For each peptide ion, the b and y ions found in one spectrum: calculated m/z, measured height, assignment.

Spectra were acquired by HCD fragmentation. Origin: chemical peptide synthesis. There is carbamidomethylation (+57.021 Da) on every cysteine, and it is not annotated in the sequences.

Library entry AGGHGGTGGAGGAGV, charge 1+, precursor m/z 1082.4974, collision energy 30
1011.460|0.160 <y14>
965.418|0.330 <b14>
954.439|0.250 <y13>
908.397|0.760 <b13>
897.417|0.350 <y12>
837.360|0.520 <b12>
780.338|0.510 <b11>
760.358|0.360 <y11>
723.317|1.000 <b10>
652.280|0.530 <b9>
595.258|0.380 <b8>
538.237|0.500 <b7>
437.189|0.320 <b6>
380.168|0.310 <b5>
360.188|0.130 <y5>
323.146|0.390 <b4>

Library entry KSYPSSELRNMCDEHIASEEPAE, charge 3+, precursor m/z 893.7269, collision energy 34
1182.515|0.110 <b20²⁺>
1150.992|0.020 <y20²⁺>
1117.994|0.040 <b19²⁺>
1053.473|0.040 <b18²⁺>
1009.957|0.060 <b17²⁺>
974.438|0.120 <b16²⁺>
917.896|0.290 <b15²⁺>
849.367|0.130 <b14²⁺>
784.845|0.080 <b13²⁺>
779.357|0.040 <b7>
727.332|0.010 <b12²⁺>
647.316|0.010 <b11²⁺>
445.193|0.030 <y4>
379.198|0.090 <b3>
316.150|1.000 <y3>
219.098|0.320 <y2>
216.134|0.060 <b2>
148.060|0.130 <y1>

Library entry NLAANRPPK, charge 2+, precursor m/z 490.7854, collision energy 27
753.437|1.000 <y7>
737.405|0.020 <b7>
682.399|0.460 <y6>
640.353|0.050 <b6>
611.362|0.160 <y5>
497.319|0.040 <y4>
433.764|0.140 <y8²⁺>
377.222|0.150 <y7²⁺>
370.208|0.030 <b4>
369.206|0.010 <b7²⁺>
341.703|0.010 <y6²⁺>
341.218|0.060 <y3>
299.171|0.180 <b3>
228.134|0.460 <b2>
147.113|0.030 <y1>

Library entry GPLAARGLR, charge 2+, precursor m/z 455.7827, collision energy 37
756.484|0.050 <y7>
736.446|0.080 <b8>
643.400|0.080 <y6>
623.362|0.070 <b7>
572.363|0.050 <y5>
566.341|0.060 <b6>
427.272|0.140 <y8²⁺>
410.240|0.020 <b5>
378.746|0.020 <y7²⁺>
345.224|0.160 <y3>
322.204|0.060 <y6²⁺>
288.203|0.020 <y2>
286.685|0.020 <y5²⁺>
268.166|0.210 <b3>
251.166|0.010 <y4²⁺>
175.119|0.460 <y1>
155.081|1.000 <b2>

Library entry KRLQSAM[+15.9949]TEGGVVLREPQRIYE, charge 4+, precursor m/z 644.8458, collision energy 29
946.980|0.088 <y16²⁺>
934.463|0.015 <y7>
873.463|0.471 <y15²⁺>
831.451|0.044 <b7>
822.939|0.368 <y14²⁺>
816.760|0.044 <y21³⁺>
805.420|0.044 <y6>
758.418|1.000 <y13²⁺>
729.907|0.147 <y12²⁺>
701.396|0.044 <y11²⁺>
684.415|0.118 <b6>
651.862|0.132 <y10²⁺>
637.830|0.015 <b12²⁺>
613.378|0.015 <b5>
602.328|0.074 <y9²⁺>
559.785|0.015 <b10²⁺>
545.786|0.029 <y8²⁺>
531.274|0.118 <b9²⁺>
526.346|0.044 <b4>
466.753|0.059 <b8²⁺>
416.229|0.103 <b7²⁺>
342.711|0.074 <b6²⁺>
311.124|0.029 <y2>
148.060|0.103 <y1>

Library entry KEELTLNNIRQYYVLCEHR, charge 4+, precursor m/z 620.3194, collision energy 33
1046.542|0.020 <y16²⁺>
989.999|0.100 <y15²⁺>
976.467|0.030 <y7>
942.489|0.020 <b8>
939.476|0.080 <y14²⁺>
882.968|0.260 <b14²⁺>
833.433|0.360 <b13²⁺>
828.446|0.030 <b7>
825.912|0.120 <y12²⁺>
813.404|0.230 <y6>
768.891|0.050 <y11²⁺>
751.902|0.610 <b12²⁺>
714.335|0.790 <y5>
712.349|0.070 <y10²⁺>
670.370|0.420 <b11²⁺>
660.335|0.030 <y15³⁺>
606.341|0.120 <b10²⁺>
601.251|1.000 <y4>
528.290|0.020 <b9²⁺>
501.604|0.010 <b12³⁺>
500.271|0.080 <b4>
471.748|0.020 <b8²⁺>
447.249|0.020 <b11³⁺>
441.220|0.290 <y3>
407.205|0.050 <y6²⁺>
387.187|0.050 <b3>
357.671|0.240 <y5²⁺>
312.178|0.430 <y2>
301.163|0.010 <b5²⁺>
301.129|0.170 <y4²⁺>
258.145|0.050 <b2>
175.119|0.500 <y1>
156.593|0.050 <y2²⁺>

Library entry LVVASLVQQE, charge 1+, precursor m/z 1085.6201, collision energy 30
938.567|0.073 <b9>
810.508|0.073 <b8>
682.450|0.268 <b7>
583.381|1.000 <b6>
503.246|0.110 <y4>
470.297|0.988 <b5>
404.178|0.281 <y3>
383.265|0.390 <b4>
312.228|0.524 <b3>
276.119|0.415 <y2>
213.160|0.500 <b2>
148.060|0.232 <y1>

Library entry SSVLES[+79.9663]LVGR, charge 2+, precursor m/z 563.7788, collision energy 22
952.486|0.210 <y8>
895.417|0.100 <b8>
853.418|1.000 <y7>
740.334|0.680 <y6>
611.291|0.370 <y5>
520.263|0.060 <y9²⁺>
516.266|0.150 <b5>
476.747|0.600 <y8²⁺>
444.293|0.090 <y4>
427.213|0.270 <y7²⁺>
387.224|0.270 <b4>
331.209|0.240 <y3>
274.140|0.370 <b3>
232.140|0.620 <y2>
175.119|0.100 <y1>
175.071|0.130 <b2>

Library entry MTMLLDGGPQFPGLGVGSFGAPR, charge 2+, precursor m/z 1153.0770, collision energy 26
1828.934|0.060 <y19>
1715.850|0.180 <y18>
1600.823|0.200 <y17>
1543.802|0.090 <y16>
1486.780|0.260 <y15>
1261.669|0.170 <y13>
1191.554|0.160 <b11>
1114.600|1.000 <y12>
1044.485|0.050 <b10>
1017.548|0.060 <y11>
971.513|0.060 <y20²⁺>
847.442|0.190 <y9>
819.374|0.080 <b8>
790.421|0.050 <y8>
705.331|0.070 <b6>
691.352|0.180 <y7>
590.304|0.060 <b5>
477.220|0.160 <b4>
400.230|0.090 <y4>
364.136|0.110 <b3>
343.209|0.050 <y3>
272.172|0.160 <y2>
175.119|0.050 <y1>

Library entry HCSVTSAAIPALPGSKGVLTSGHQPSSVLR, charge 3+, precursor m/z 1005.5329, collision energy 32
1709.929|0.070 <y17>
1437.781|0.290 <y14>
1420.740|0.070 <b29²⁺>
1380.759|0.070 <y13>
1359.251|0.080 <y28²⁺>
1281.691|0.370 <y12>
1266.201|0.110 <y26²⁺>
1208.609|0.240 <b12>
1172.161|0.110 <y24²⁺>
1168.607|0.390 <y11>
1136.642|0.080 <y23²⁺>
1101.124|0.140 <y22²⁺>
1095.525|0.180 <b11>
1067.559|0.310 <y10>
1044.582|0.780 <y21²⁺>
980.527|0.210 <y9>
927.435|1.000 <b9>
923.506|0.100 <y8>
903.995|1.000 <y18²⁺>
826.958|0.080 <y16²⁺>
814.351|0.680 <b8>
786.447|0.190 <y7>
783.442|0.100 <y15²⁺>
743.314|0.200 <b7>
672.277|0.070 <b6>
658.388|0.490 <y6>
585.245|0.120 <b5>
512.748|0.110 <b10²⁺>
484.197|0.230 <b4>
385.129|0.140 <b3>
298.097|0.870 <b2>
288.203|0.100 <y2>
175.119|0.220 <y1>

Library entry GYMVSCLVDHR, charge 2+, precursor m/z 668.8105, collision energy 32
1116.529|0.150 <y9>
985.488|0.400 <y8>
886.420|1.000 <y7>
799.388|0.220 <y6>
639.357|0.160 <y5>
558.768|0.100 <y9²⁺>
538.233|0.040 <b5>
526.273|0.180 <y4>
493.248|0.090 <y8²⁺>
443.714|0.100 <y7²⁺>
427.205|0.180 <y3>
352.133|0.450 <b3>
312.178|0.730 <y2>
221.092|0.500 <b2>
175.119|0.220 <y1>

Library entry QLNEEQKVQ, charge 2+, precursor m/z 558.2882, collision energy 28
987.511|0.090 <y8>
969.500|0.220 <b8>
874.427|1.000 <y7>
760.384|0.300 <y6>
631.341|0.440 <y5>
502.298|0.480 <y4>
437.717|0.160 <y7²⁺>
374.240|0.510 <y3>
356.193|0.070 <b3>
246.145|0.380 <y2>
242.150|0.410 <b2>
147.076|0.990 <y1>

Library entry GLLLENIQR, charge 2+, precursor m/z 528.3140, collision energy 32
885.515|0.310 <y7>
772.431|0.910 <y6>
659.347|1.000 <y5>
530.305|0.370 <y4>
443.261|0.030 <y7²⁺>
416.262|0.070 <y3>
397.281|0.020 <b4>
386.719|0.030 <y6²⁺>
303.178|0.110 <y2>
284.197|0.370 <b3>
175.119|0.140 <y1>
171.113|0.270 <b2>